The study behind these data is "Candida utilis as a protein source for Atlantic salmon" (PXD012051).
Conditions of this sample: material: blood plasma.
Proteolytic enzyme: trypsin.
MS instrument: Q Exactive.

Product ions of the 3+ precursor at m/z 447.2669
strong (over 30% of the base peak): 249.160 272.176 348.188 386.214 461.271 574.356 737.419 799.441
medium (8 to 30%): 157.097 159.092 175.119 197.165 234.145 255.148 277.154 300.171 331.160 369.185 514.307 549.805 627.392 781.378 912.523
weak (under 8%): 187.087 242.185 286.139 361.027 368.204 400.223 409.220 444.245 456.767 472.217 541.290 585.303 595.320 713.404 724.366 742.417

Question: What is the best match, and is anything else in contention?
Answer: KIWIGDLKPNR
Estimated probability: 0.99
Alternative assignments: none found

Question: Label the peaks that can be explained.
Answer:
* 159.092 = imm(W)
* 175.119 = y1
* 242.185 = b2
* 272.176 = int IW-CO
* 286.139 = int IGD
* 300.171 = int IW
* 368.204 = y3-H2O
* 369.185 = y3-NH3
* 386.214 = y3
* 400.223 = y7^2
* 456.767 = y8^2
* 472.217 = int WIGD
* 514.307 = y4
* 541.290 = y9-NH3^2
* 549.805 = y9^2
* 627.392 = y5
* 713.404 = b6
* 742.417 = y6
* 799.441 = y7
* 912.523 = y8

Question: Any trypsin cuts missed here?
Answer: 1, located after K1.

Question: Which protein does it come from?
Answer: Beta-2-glycoprotein 1 (LOC106585643, A0A1S3PIP9), residues 281 to 291 (other genes whose proteins hold it: 1).

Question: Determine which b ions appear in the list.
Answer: b2 and b6.